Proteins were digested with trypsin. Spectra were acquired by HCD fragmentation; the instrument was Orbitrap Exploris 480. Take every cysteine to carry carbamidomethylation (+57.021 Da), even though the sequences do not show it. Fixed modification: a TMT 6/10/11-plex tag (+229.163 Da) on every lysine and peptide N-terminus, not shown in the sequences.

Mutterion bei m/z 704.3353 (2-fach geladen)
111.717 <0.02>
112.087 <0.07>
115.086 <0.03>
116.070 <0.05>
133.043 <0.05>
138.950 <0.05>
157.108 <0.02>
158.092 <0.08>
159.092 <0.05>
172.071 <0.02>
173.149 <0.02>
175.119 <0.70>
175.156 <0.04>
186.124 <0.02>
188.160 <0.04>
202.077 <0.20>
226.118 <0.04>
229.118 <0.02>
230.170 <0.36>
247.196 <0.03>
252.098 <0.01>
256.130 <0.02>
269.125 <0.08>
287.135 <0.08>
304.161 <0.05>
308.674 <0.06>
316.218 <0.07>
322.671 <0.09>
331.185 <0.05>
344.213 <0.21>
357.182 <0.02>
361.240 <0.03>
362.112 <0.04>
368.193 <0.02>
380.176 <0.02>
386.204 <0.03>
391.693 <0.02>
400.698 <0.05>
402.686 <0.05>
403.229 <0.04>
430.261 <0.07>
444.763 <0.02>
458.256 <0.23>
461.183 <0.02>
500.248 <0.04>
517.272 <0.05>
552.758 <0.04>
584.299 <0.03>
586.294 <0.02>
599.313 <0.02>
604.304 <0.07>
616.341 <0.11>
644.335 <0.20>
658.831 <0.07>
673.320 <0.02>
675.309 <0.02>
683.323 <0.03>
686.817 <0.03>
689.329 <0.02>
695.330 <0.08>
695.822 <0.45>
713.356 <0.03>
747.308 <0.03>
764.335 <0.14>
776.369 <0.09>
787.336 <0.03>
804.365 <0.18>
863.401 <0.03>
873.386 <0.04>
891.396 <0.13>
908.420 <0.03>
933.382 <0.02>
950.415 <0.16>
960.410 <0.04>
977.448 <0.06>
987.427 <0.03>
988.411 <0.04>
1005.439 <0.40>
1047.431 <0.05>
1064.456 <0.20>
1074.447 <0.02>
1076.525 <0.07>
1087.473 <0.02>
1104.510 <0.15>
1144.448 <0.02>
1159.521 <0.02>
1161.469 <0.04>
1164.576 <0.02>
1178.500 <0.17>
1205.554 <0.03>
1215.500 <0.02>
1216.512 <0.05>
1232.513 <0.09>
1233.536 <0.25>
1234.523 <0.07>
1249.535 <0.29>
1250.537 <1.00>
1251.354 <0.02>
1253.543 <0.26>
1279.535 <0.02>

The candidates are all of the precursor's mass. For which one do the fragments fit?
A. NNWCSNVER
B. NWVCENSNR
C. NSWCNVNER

The peptide is NNWCSNVER (A). How many b and y ions does each candidate match? 15 for A, 4 for B and 8 for C.

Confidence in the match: 99%
Matched peaks: 112.087 is imm(R-NH3), 133.043 is imm(C(cam)), 157.108 is y1-H2O, 158.092 is y1-NH3, 159.092 is imm(W), 175.119 is y1, 229.118 is VE internal, 230.170 is intact tag, 287.135 is y2-NH3, 304.161 is y2, 316.218 is a1, 344.213 is b1, 362.112 is CSN internal, 386.204 is y3-NH3, 403.229 is y3, 430.261 is a2, 458.256 is b2, 461.183 is CSNV internal, 500.248 is y4-NH3, 517.272 is y4, 586.294 is y5-H2O, 604.304 is y5, 616.341 is a3, 644.335 is b3, 695.330 is precursor-H2O++, 695.822 is precursor-NH3++, 747.308 is y6-NH3, 764.335 is y6, 776.369 is a4, 787.336 is b4-NH3, 804.365 is b4, 863.401 is a5, 873.386 is b5-H2O, 891.396 is b5, 933.382 is y7-NH3, 950.415 is y7, 977.448 is a6, 987.427 is b6-H2O, 988.411 is b6-NH3, 1005.439 is b6, 1047.431 is y8-NH3, 1064.456 is y8, 1087.473 is b7-NH3, 1104.510 is b7